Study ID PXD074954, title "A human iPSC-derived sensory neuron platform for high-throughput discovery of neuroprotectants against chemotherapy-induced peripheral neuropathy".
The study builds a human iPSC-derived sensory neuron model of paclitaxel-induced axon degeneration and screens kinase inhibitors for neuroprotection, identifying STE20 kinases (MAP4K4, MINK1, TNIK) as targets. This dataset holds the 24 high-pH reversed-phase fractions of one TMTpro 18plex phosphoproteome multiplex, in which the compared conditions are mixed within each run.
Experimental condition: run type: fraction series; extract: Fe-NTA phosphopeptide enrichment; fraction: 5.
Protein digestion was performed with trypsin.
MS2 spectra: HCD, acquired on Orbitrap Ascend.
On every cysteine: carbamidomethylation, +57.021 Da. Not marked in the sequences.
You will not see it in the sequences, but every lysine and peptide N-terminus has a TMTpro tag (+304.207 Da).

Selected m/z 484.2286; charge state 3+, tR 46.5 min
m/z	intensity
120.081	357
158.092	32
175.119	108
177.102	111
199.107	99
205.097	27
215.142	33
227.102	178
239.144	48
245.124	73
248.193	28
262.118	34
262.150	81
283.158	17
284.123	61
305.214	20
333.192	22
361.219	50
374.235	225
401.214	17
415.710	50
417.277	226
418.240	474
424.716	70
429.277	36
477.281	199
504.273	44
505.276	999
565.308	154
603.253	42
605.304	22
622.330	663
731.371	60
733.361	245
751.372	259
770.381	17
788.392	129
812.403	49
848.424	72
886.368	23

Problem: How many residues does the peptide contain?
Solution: 10 residues in total.

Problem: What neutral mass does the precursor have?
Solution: In daltons, 1449.664, from (m/z − 1.00728) × 3.

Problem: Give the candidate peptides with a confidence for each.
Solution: S(ph)MPEGFGVSR (prob. 99%)

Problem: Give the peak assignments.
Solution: 175.119 is y1+ +R, 262.150 is y2+ +S, 361.219 is y3+ +V, 418.240 is y4+ +G, 565.308 is y5+ +F, 283.158 is y5++, 622.330 is y6+ +G, 751.372 is y7+ +E, 848.424 is y8+ +P, 424.716 is y8++, 603.253 is b2+ +S(ph)M, 886.368 is b5+ +PEG, 158.092 is y1-NH3+, 245.124 is y2-NH3+, 401.214 is y4-NH3+, 605.304 is y6-NH3+, 733.361 is y7-H2O+, 415.710 is y8-H2O++, 505.276 is b2-H3PO4+, 731.371 is b4-H3PO4+, 788.392 is b5-H3PO4+, 177.102 is int GF-CO, 199.107 is int PE-CO, 205.097 is int GF, 227.102 is int PE, 262.118 is int GFG, 284.123 is int PEG, 120.081 is imm(F), 305.214 is tag ion

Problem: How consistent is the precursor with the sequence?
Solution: Theoretical m/z 484.2289; mass error -0.6 ppm.